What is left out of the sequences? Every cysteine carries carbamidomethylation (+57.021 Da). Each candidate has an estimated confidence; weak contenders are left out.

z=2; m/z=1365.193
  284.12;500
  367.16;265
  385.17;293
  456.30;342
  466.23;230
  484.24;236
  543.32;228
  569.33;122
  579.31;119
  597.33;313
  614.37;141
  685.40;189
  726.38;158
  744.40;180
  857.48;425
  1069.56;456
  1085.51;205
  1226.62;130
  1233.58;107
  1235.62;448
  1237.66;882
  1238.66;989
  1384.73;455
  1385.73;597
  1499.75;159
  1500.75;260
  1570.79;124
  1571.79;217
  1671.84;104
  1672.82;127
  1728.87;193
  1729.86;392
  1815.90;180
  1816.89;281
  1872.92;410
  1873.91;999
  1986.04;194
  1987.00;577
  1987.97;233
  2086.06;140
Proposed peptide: FLPGETVLGSGTADFPAPDTAAASPLAR (99%)
Modified residues: none
Elemental formula: C122H189N31O40
Calculated monoisotopic mass: 2728.3708 Da
Bond coverage: 15 of 27
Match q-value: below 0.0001
Source protein: Nitrogen-fixing NifU domain protein (Pden_0531, A1AZE9)
Organism: Paracoccus denitrificans
Precursor neutral mass: 2728.371 Da
Residues whose order the peaks leave open: F1-V7, P16-A17, P18-D19, T20-A21, P25-R28
Assignments: 1238.66 -> y(13) iso1, 1237.66 -> y(13), 1385.73 -> y(14) iso1, 284.12 -> PGE internal, 1069.56 -> y(11), 1384.73 -> y(14), 857.48 -> b(8), 1872.92 -> b(19), 456.30 -> y(4), 597.33 -> PGETVL internal, 385.17 -> PGET internal, 1816.89 -> y(19) iso1, 1500.75 -> y(15) iso1, 484.24 -> PGETV internal, 543.32 -> y(5), 1571.79 -> b(16)-H2O, 1728.87 -> y(18), 685.40 -> y(7), 744.40 -> b(7), 1815.90 -> y(19), 1499.75 -> y(15), 726.38 -> b(7)-H2O, 614.37 -> y(6), 1226.62 -> y(26)-NH3++, 1570.79 -> y(16), 1671.84 -> y(17)

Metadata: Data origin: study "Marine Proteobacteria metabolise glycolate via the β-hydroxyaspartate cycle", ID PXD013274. The sample was sourced from Paracoccus denitrificans PD1222. Sample details: strain: PD1222; material: cells; time: mid-exponential phase; extract: SDS lysate, tryptic peptides (SP3). The protease used was trypsin. Spectra from Q Exactive.